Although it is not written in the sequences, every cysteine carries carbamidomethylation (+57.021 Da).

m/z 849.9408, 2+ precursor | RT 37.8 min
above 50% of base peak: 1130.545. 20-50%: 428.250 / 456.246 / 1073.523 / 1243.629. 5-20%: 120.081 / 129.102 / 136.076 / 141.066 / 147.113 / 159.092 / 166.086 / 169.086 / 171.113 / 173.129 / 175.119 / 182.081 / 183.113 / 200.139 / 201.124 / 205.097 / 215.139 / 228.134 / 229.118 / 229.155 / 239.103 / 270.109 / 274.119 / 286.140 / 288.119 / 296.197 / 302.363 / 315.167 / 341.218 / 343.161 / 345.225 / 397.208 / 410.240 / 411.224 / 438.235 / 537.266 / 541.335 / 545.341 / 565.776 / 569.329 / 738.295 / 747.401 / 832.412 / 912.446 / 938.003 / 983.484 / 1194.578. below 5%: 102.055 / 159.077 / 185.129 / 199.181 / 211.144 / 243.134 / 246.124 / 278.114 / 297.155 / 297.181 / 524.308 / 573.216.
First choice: N[Deamidated]LGGLIGPNDSDTVAVR - 95%
Mods: deamidation on N1
Formula: C71H119N21O27
Calculated mass: 1697.8584 Da
Share of listed intensity explained: 54%
Cleavages seen: 10 of 16
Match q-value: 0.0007
Precursor neutral mass: 1697.867 Da
Identified fragments:
internal LG 171.113
y1 175.119
a2 201.124
internal LGG 228.134
b2 229.118
b3 286.140
a4 315.167
internal LGGL 341.218
b4 343.161
y3 345.225
a5 428.250
b5-18 438.235
b5 456.246
y10(2+) 537.266
a6 541.335
y5 545.341
y11(2+) 565.776
b6 569.329
y7 747.401
y10 1073.523
y11 1130.545
y12 1243.629

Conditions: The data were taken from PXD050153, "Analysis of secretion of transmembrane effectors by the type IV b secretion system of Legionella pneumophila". Sampled organism(s): Legionella pneumophila. Enzymatic digestion was performed using trypsin. Instrument: Q Exactive, HCD.